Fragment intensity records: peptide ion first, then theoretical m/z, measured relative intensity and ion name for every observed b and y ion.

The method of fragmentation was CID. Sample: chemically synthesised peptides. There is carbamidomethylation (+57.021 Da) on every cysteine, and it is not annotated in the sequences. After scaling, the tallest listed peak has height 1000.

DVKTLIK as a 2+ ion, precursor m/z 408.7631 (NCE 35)
<peaks>
147.113, 90 y1
215.103, 80 b2
260.197, 30 y2
301.715, 70 y5 2+
343.198, 10 b3
351.250, 1000 y6 2+
373.281, 20 y3
474.329, 270 y4
557.329, 50 b5
602.424, 530 y5
670.413, 130 b6
</peaks>

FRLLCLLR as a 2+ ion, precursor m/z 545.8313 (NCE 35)
<peaks>
175.119, 260 y1
288.203, 110 y2
304.177, 210 b2
345.691, 50 b5 2+
401.287, 120 y3
402.233, 90 b6 2+
417.261, 50 b3
458.775, 10 b7 2+
472.297, 120 y7 2+
530.345, 140 b4
561.318, 320 y4
674.402, 470 y5
690.376, 180 b5
787.486, 1000 y6
803.460, 410 b6
916.544, 720 b7
</peaks>

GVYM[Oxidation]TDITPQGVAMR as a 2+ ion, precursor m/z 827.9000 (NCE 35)
<peaks>
306.159, 40 y2
320.160, 10 b3
377.197, 250 y3
467.196, 40 b4
476.265, 30 y4
533.286, 100 y5
544.282, 10 y10 2+
568.244, 40 b5
594.806, 20 y11 2+
661.345, 20 y6
668.323, 60 y12 2+
683.271, 90 b6
749.855, 320 y13 2+
758.398, 1000 y7
796.355, 440 b7
799.389, 110 y14 2+
859.445, 790 y8
897.402, 430 b8
972.530, 180 y9
994.455, 20 b9
1087.556, 180 y10
1122.514, 70 b10
1179.535, 30 b11
1188.604, 170 y11
1278.604, 290 b12
1335.640, 30 y12
1349.641, 60 b13
1480.681, 60 b14
</peaks>

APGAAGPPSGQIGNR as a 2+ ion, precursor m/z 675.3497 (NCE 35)
<peaks>
226.119, 130 b3
297.156, 190 b4
346.183, 110 y3
368.193, 190 b5
414.720, 20 y8 2+
425.214, 260 b6
459.267, 90 y4
463.246, 350 y9 2+
491.757, 60 y10 2+
522.267, 20 b7
527.275, 40 y11 2+
562.794, 20 y12 2+
587.326, 20 y5
591.305, 60 y13 2+
639.831, 500 y14 2+
644.347, 110 y6
706.352, 30 b9
731.379, 50 y7
763.373, 10 b10
828.432, 190 y8
891.432, 50 b11
925.485, 1000 y9
982.506, 990 y10
1004.516, 90 b12
1053.544, 390 y11
1124.581, 20 y12
1175.580, 20 b14
1181.602, 100 y13
</peaks>

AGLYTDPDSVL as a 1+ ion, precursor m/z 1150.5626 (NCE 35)
<peaks>
530.282, 200 y5
621.288, 70 b6
645.309, 50 y6
746.357, 40 y7
833.368, 60 b8
909.420, 50 y8
920.400, 120 b9
1019.468, 1000 b10
1022.504, 20 y9
</peaks>

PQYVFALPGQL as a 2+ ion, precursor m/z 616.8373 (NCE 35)
<peaks>
260.160, 10 y2
317.182, 10 y3
389.182, 20 b3
414.235, 1000 y4
488.250, 80 b4
527.319, 430 y5
598.356, 80 y6
635.319, 60 b5
706.356, 470 b6
745.424, 50 y7
819.440, 910 b7
844.493, 10 y8
916.493, 10 b8
1101.573, 20 b10
</peaks>

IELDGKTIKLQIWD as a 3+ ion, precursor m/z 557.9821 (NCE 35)
<peaks>
243.134, 163 b2
320.124, 133 y2
356.218, 20 b3
433.208, 31 y3
471.245, 61 b4
499.798, 31 b9 2+
508.792, 51 y8 2+
528.266, 20 b5
601.351, 82 y10 2+
620.369, 82 b11 2+
656.361, 31 b6
658.864, 61 y11 2+
674.351, 41 y5
676.911, 867 b12 2+
715.406, 1000 y12 2+
757.409, 31 b7
769.951, 847 b13 2+
779.927, 194 y13 2+
802.446, 20 y6
870.493, 82 b8
998.588, 20 b9
1111.672, 20 b10
</peaks>

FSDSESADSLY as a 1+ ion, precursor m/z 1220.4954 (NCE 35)
<peaks>
437.167, 20 b4
566.209, 50 b5
653.241, 40 b6
655.293, 70 y6
724.278, 110 b7
784.336, 20 y7
839.305, 290 b8
871.368, 40 y8
926.337, 260 b9
986.395, 50 y9
1039.422, 1000 b10
</peaks>

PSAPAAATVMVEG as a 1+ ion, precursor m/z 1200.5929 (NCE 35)
<peaks>
424.219, 60 b5
495.256, 90 b6
534.259, 40 y5
566.293, 210 b7
635.307, 10 y6
667.341, 70 b8
706.344, 20 y7
766.409, 330 b9
777.381, 30 y8
897.450, 470 b10
945.471, 270 y10
996.518, 780 b11
1016.508, 70 y11
1103.540, 20 y12
1125.561, 1000 b12
</peaks>

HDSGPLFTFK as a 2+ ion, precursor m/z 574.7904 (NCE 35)
<peaks>
253.093, 506 b2
294.181, 92 y2
304.145, 11 b6 2+
340.125, 46 b3
377.680, 11 b7 2+
395.229, 149 y3
397.147, 34 b4
405.231, 23 y7 2+
428.203, 23 b8 2+
542.297, 103 y4
607.283, 115 b6
752.434, 92 y6
754.352, 161 b7
809.456, 287 y7
855.400, 138 b8
896.488, 1000 y8
1002.468, 138 b9
1011.515, 598 y9
</peaks>

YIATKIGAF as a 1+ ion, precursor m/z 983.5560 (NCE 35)
<peaks>
348.192, 30 b3
449.239, 140 b4
535.324, 100 y5
577.334, 260 b5
636.372, 170 y6
690.419, 970 b6
707.409, 150 y7
747.440, 280 b7
818.477, 1000 b8
</peaks>

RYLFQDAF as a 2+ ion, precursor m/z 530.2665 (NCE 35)
<peaks>
166.086, 260 y1
237.123, 40 y2
320.172, 30 b2
352.150, 60 y3
354.695, 40 b5 2+
412.208, 130 b6 2+
433.256, 220 b3
447.727, 1000 b7 2+
480.209, 70 y4
580.324, 120 b4
627.277, 60 y5
708.383, 150 b5
740.361, 30 y6
823.410, 130 b6
894.447, 790 b7
</peaks>